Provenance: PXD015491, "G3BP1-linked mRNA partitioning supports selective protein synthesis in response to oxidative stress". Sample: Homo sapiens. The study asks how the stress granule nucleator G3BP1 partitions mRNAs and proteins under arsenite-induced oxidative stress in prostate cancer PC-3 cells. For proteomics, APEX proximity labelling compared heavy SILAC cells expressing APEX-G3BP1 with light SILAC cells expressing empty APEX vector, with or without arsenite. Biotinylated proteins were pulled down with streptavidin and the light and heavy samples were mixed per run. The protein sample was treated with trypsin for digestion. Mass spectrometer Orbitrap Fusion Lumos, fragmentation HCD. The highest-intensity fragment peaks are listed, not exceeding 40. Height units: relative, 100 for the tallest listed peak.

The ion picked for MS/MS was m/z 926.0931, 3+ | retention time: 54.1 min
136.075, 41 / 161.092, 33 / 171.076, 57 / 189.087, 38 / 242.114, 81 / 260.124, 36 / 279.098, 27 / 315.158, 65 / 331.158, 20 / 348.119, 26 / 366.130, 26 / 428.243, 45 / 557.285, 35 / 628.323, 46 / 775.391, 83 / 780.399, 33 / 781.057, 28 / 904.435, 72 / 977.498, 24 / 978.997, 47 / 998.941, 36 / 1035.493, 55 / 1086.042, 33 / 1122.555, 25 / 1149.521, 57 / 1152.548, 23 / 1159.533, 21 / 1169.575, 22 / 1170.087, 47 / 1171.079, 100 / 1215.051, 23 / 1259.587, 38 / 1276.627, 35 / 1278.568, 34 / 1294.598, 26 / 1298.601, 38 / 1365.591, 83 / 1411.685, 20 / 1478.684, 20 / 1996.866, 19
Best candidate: TSAAQAIHPGC[+57.0215]GFLSENMEFAELC[+57.0215]K[+8.0142] (99%)
Chemical formula: C112[13C]6H182N30[15N]2O39S3
Precursor error: +1.0 ppm
Bonds covered: 15 of 24
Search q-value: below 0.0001
Protein's organism: Homo sapiens
Neutral mass: 2775.257 Da
Order taken from the database: T1-S2, A6-H8, P9-F13, N17-M18, C24-K25
Assigned peaks:
a2: 161.09
b2-H2O: 171.08
b2: 189.09
b3-H2O: 242.11
b3: 260.12
y2: 315.16
b4: 331.16
y3: 428.24
y4: 557.29
y5: 628.32
y6: 775.39
b8: 780.40
y7: 904.44
y17²⁺: 998.94
y9: 1149.52
y20²⁺: 1159.53
y21-NH3²⁺: 1215.05
y10: 1278.57
y23²⁺: 1294.60
b13: 1298.60
y11: 1365.59
b14: 1411.69
y12: 1478.68
y17: 1996.87